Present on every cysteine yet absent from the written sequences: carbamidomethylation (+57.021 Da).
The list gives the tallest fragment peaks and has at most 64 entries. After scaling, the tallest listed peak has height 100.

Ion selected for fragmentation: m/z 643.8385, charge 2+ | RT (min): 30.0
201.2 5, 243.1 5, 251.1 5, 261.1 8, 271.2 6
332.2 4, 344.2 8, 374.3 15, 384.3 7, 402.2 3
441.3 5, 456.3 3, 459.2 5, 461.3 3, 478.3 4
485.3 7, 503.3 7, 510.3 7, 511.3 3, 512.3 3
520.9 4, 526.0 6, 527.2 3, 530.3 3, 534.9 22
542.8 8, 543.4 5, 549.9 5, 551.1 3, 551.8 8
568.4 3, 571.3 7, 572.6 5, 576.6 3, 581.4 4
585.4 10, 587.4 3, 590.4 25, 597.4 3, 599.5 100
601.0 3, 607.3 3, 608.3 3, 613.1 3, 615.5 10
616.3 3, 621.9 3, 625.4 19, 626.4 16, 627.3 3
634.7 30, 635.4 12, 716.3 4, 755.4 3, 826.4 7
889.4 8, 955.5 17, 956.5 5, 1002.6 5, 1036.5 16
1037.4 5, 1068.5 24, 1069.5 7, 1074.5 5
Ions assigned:
mz,ion
201.2,y2-H2O
332.2,y3
456.3,b4
461.3,y4
534.9,b10++
543.4,a5
571.3,b5
585.4,y11-H2O++
599.5,b11++
634.7,prec-H2O++
716.3,y7
755.4,b7
826.4,b8
955.5,b9
956.5,b9 M+1
1068.5,b10
1069.5,b10 M+1
1074.5,y10
Top candidate: VLSRDPSAELEA
Match confidence: secure, 99%
Elemental formula: C54H91N15O21; Calculated monoisotopic mass: 1285.6514 Da; Share of listed intensity explained: 47%; Backbone bonds with an ion: 8 of 11; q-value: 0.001; Neutral mass: 1285.662 Da; Specificity: one end was not made by the enzyme

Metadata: Experimental condition: run type: standard; material: synthetic tryptic peptide pool. The measurements used Orbitrap Fusion ETD as the mass spectrometer and CID for fragmentation. Fragments were measured at unit resolution, so match them within 0.5 m/z. Origin: chemical peptide synthesis.